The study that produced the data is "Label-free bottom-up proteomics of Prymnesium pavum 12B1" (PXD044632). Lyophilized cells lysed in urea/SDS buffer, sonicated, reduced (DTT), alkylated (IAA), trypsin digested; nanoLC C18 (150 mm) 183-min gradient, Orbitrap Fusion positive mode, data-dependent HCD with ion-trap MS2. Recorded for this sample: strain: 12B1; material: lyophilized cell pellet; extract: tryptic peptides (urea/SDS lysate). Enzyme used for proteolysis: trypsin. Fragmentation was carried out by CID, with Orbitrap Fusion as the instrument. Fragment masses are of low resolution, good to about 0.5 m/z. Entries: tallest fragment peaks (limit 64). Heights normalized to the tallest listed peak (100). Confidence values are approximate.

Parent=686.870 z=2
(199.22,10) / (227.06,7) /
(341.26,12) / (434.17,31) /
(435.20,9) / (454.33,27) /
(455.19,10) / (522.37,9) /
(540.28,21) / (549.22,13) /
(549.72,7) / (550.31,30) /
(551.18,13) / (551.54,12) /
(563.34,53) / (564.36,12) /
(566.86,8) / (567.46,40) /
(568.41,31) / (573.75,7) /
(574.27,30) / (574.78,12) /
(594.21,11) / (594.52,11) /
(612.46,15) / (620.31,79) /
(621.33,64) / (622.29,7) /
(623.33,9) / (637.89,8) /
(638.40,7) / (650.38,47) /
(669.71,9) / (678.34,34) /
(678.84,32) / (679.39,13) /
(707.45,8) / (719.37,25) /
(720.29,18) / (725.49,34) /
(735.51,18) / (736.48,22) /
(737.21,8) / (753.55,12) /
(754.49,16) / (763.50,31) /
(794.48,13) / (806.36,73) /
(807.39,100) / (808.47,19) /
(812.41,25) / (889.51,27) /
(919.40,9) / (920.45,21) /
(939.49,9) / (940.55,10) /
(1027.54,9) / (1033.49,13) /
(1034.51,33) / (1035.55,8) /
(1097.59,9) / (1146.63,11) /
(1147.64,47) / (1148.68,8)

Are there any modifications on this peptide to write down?
No modification to report.

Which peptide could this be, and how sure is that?
LILNISVGESGDR
Reliability: 0.99

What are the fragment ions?
199.22 a2 | 227.06 b2 | 434.17 y4 | 435.20 y4 isotope | 454.33 b4 | 455.19 b4 isotope | 550.31 b5-17 | 551.18 b5-17 isotope | 563.34 y5 | 564.36 y5 isotope | 567.46 b5 | 574.27 y11^2 | 620.31 y6 | 678.34 prec-18^2 | 719.37 y7 | 735.51 b7-18 | 736.48 b7-17 | 753.55 b7 | 806.36 y8 | 919.40 y9 | 939.49 b9 | 1033.49 y10 | 1146.63 y11

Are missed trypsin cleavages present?
Count: 0.

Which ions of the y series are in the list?
y4, y5, y6, y7, y8, y9, y10 and y11.